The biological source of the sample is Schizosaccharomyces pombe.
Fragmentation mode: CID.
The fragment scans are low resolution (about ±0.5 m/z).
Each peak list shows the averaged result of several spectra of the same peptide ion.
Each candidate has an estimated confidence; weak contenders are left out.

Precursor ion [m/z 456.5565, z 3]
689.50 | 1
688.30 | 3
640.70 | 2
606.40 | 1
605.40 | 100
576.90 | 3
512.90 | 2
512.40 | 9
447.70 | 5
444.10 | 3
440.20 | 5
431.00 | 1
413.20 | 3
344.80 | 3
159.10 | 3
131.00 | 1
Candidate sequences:
1) SAGEVVHPGETER (very high, 99%)
Modified residues: none
Molecular formula: C56H90N18O22
Calculated mass: 1366.6477 Da
Cleavages seen: 7 of 12
Taxon: Schizosaccharomyces pombe
Fragment ions: 605.40 y11++, 512.40 y9++, 576.90 y10++, 159.10 b2, 413.20 y7++, 688.30 y6, 344.80 y6++, 444.10 b5, 640.70 y12++, 131.00 a2